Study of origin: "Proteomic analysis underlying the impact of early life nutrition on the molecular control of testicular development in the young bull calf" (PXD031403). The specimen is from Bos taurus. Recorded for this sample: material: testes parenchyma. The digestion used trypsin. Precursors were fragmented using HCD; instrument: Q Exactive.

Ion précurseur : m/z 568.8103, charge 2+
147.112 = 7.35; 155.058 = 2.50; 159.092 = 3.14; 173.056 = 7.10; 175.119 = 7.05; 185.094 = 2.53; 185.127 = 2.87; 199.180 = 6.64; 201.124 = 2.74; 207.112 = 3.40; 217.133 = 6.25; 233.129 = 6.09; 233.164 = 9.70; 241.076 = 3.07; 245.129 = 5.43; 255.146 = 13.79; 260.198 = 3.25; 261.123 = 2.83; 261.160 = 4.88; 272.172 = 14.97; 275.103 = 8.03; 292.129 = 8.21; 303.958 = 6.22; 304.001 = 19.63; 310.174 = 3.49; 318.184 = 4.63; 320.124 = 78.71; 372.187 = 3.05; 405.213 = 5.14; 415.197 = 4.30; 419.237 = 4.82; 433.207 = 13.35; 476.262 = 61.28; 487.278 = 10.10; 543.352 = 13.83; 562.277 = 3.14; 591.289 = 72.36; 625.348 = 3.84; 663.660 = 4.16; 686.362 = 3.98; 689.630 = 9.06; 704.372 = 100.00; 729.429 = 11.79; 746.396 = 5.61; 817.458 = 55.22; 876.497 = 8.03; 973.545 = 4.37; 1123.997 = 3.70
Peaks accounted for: y1 +K at 147.11; y2 +I at 260.20; y5 +PSV at 543.35; y6 +W at 729.43; y7 +F at 876.50; y8 +P at 973.55; y8²⁺ at 487.28; b2 +YP at 261.12; a2 at 233.13; immonium W at 159.09
What it could be:
#1 YPFWPSVIK [90%]
PTMs: none
Error: -0.5 ppm
Share of listed intensity explained: 11%
Bond coverage: 6 of 8
Source protein: PWWP domain containing 3B (PWWP3B, E1BJ16)
Taxon: Bos taurus
Neutral mass: 1135.606 Da